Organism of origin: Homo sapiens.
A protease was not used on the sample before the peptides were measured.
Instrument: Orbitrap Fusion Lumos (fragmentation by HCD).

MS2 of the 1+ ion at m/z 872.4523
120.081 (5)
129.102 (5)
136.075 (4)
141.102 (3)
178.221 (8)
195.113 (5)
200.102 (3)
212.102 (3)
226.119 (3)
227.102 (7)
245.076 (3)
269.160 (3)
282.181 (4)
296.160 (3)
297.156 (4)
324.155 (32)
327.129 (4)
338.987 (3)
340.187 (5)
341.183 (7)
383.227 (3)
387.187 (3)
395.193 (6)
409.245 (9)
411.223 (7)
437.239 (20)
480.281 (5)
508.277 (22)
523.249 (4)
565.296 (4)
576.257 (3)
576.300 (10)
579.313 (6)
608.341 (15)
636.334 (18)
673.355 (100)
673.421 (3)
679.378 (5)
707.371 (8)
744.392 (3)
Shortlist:
1) GAAPPELAF 99%
PTMs: none | Theoretical neutral mass: 871.4440 Da | Error: +1.2 ppm | Share of listed intensity explained: 77% | Bonds covered: 6 of 8 | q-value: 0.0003 | Species: Homo sapiens | Neutral mass: 871.445 Da
Identified fragments:
m/z 576.30: y5
m/z 673.36: y6 +P
m/z 744.39: y7 +A
m/z 200.10: b3 +GAA
m/z 297.16: b4 +P
m/z 523.25: b6 +PE
m/z 636.33: b7 +L
m/z 707.37: b8 +A
m/z 269.16: a4
m/z 608.34: a7
m/z 679.38: a8
m/z 195.11: int. PP
m/z 227.10: int. PE
m/z 324.16: int. PPE
m/z 340.19: int. PEL
m/z 395.19: int. APPE
m/z 411.22: int. PELA
m/z 437.24: int. PPEL
m/z 508.28: int. PPELA
m/z 120.08: immonium F